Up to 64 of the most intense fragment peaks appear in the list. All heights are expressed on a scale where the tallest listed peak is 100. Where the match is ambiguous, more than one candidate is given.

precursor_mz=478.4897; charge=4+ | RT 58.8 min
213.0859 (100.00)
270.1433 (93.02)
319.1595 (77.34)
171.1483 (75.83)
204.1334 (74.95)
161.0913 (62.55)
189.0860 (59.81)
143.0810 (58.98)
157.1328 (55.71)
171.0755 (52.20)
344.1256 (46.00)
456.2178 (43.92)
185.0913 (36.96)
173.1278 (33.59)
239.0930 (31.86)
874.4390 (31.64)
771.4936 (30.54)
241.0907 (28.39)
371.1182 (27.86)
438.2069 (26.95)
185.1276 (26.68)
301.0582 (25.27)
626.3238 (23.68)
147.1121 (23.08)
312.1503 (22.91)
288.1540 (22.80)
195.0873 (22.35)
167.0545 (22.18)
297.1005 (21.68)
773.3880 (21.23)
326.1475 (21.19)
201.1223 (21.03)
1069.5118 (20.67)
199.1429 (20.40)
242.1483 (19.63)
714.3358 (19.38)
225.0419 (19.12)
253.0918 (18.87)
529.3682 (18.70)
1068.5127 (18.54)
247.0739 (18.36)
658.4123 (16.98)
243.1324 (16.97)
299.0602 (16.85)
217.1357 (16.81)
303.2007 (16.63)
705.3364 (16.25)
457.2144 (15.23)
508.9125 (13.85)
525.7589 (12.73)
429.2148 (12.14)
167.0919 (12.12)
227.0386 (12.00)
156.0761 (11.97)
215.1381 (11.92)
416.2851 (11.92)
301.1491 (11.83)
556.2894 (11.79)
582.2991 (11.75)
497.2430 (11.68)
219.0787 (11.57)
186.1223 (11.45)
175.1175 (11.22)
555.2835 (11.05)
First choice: STVVPDMIGHTFAVHN(+0.98)GK
Assignment confidence: 0.99
Mods: deamidation on N16
Elemental formula: C84H131N23O26S
Calculated monoisotopic mass: 1909.9356 Da
Precursor error: -3.1 ppm
Share of listed intensity explained: 46%
Bond coverage: 13 of 17
Species: Nitrospira moscoviensis
Residues the ladder does not order: S1-T2, D6-I8, G9-H10
Assignments: 270.14 = b(3)-18; 319.16 = y(3); 204.13 = y(2); 161.09 = a(2); 189.09 = b(2); 171.08 = b(2)-18; 344.13 = internal PDM; 456.22 = y(4); 874.44 = y(8); 438.21 = y(4)-18; 626.32 = y(6); 147.11 = y(1); 288.15 = b(3); 773.39 = y(7); 1069.51 = y(10) M+1; 714.34 = y(13)^2; 1068.51 = y(10); 705.34 = y(13)-18^2; 457.21 = internal HTFA; 508.91 = y(14)^3; 525.76 = y(10)-18^2; 301.15 = y(3)-18; 582.30 = y(11)-18^2; 497.24 = y(9)-18^2; 186.12 = y(2)-18; 555.28 = y(5)

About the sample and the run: Organism(s): Nitrospira moscoviensis. Conditions of this sample: run type: fraction series; strain: M-1; genome: NZ_CP011801.1; material: cells; medium: NOB mineral salts medium with nitrite; setting: membrane bioreactor, steady state; extract: soluble protein fraction, high pH reversed-phase fractionated; fraction: high pH fraction 6. Protein cleavage by trypsin. Tandem mass spectra were obtained on Q Exactive.